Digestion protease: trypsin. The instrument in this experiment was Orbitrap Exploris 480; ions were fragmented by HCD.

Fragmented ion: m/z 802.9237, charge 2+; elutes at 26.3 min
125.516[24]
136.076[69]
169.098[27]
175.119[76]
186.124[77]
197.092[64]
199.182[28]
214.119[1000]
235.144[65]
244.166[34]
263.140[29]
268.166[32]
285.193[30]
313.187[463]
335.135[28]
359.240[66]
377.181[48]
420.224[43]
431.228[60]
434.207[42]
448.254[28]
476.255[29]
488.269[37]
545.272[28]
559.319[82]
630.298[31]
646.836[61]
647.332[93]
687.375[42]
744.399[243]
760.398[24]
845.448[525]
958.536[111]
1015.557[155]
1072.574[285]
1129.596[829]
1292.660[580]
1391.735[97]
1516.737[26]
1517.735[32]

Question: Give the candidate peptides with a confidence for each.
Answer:
1) VNVYGGGITGQAEAIR - 99%

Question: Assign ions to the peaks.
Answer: 175.119 (y1), 359.240 (y3), 559.319 (y5), 687.375 (y6), 744.399 (y7), 845.448 (y8), 958.536 (y9), 1015.557 (y10), 1072.574 (y11), 1129.596 (y12), 1292.660 (y13), 646.836 (y13^2+), 1391.735 (y14), 214.119 (b2), 313.187 (b3), 476.255 (b4), 760.398 (b8), 197.092 (b2-NH3), 186.124 (a2), 285.193 (a3), 448.254 (a4), 235.144 (int. VY-CO), 263.140 (int. VY), 335.135 (int. YGGG), 377.181 (int. NVY), 434.207 (int. NVYG), 136.076 (Imm-Y)

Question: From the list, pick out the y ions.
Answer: y1, y3, y5, y6, y7, y8, y9, y10, y11, y12, y13 and y14.

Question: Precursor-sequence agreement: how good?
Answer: Calculated m/z: 802.9232; error: +0.6 ppm.

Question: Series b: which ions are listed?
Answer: b2, b3, b4 and b8.